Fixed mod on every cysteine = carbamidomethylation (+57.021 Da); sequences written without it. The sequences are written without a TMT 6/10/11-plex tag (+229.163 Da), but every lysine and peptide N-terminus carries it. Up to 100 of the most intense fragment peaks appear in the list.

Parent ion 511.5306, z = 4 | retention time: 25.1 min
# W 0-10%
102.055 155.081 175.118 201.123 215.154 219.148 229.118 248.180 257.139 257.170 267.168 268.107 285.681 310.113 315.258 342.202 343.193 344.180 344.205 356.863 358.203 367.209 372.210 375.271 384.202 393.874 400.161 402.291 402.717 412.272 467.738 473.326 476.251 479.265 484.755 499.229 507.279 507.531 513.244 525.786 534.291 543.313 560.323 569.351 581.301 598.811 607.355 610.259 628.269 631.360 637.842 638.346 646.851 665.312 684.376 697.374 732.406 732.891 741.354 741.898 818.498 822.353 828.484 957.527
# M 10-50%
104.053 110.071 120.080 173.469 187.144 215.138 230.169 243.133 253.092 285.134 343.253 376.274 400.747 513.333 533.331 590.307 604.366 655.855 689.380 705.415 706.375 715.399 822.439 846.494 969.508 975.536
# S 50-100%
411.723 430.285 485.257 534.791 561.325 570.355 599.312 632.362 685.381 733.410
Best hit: LSMATLEVFHDGHK [99%]
Theoretical neutral mass: 2042.1025 Da
Precursor mass error: -4.5 ppm
Share of listed intensity explained: 88%
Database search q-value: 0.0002
Protein: Nucleoporin NUP82 (NUP82, G0S4F3)
Taxon: Chaetomium thermophilum
Observed mass: 2042.093 Da
Fragment annotation:
| m/z | ion |
|---|---|
| 376.274 | y1 |
| 513.333 | y2 |
| 257.170 | y2^2+ |
| 570.355 | y3 |
| 285.681 | y3^2+ |
| 685.381 | y4 |
| 343.193 | y4^2+ |
| 822.439 | y5 |
| 411.723 | y5^2+ |
| 969.508 | y6 |
| 485.257 | y6^2+ |
| 534.791 | y7^2+ |
| 356.863 | y7^3+ |
| 599.312 | y8^2+ |
| 655.855 | y9^2+ |
| 706.375 | y10^2+ |
| 741.898 | y11^2+ |
| 343.253 | b1 |
| 430.285 | b2 |
| 561.325 | b3 |
| 632.362 | b4 |
| 733.410 | b5 |
| 846.494 | b6 |
| 975.536 | b7 |
| 402.717 | y5-H2O^2+ |
| 476.251 | y6-H2O^2+ |
| 525.786 | y7-H2O^2+ |
| 590.307 | y8-H2O^2+ |
| 646.851 | y9-H2O^2+ |
| 697.374 | y10-H2O^2+ |
| 732.891 | y11-H2O^2+ |
| 412.272 | b2-H2O |
| 543.313 | b3-H2O |
| 715.399 | b5-H2O |
| 828.484 | b6-H2O |
| 957.527 | b7-H2O |
| 315.258 | a1 |
| 402.291 | a2 |
| 533.331 | a3 |
| 604.366 | a4 |
| 705.415 | a5 |
| 818.498 | a6 |
| 507.279 | p-NH3^4+ |
| 187.144 | TL-CO internal |
| 201.123 | EV-CO internal |
| 215.138 | TL internal |
| 229.118 | EV internal |
| 243.133 | LE internal |
| 253.092 | HD internal |
| 257.139 | FH-CO internal |
| 285.134 | FH internal |
| 310.113 | HDG internal |
| 342.202 | LEV internal |
| 344.180 | TLE internal |
| 384.202 | VFH internal |
| 400.161 | FHD internal |
| 499.229 | VFHD internal |
| 513.244 | EVFH internal |
| 102.055 | Imm-E |
| 104.053 | Imm-M |
| 110.071 | Imm-H |
| 120.080 | Imm-F |
| 230.169 | intact tag |
| 507.531 | p-NH3^4+ 13C |

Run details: The biological material was derived from Thermochaetoides thermophila. Experimental condition: strain: CGMCC 3.17990; material: mycelium; medium: CCM medium; time: 3 days growth; temperature: 30, 50 and 55 °C mixed in one TMT set; fraction: 10. Proteins were proteolysed with trypsin. Note that the data were acquired on Q Exactive Plus with HCD fragmentation.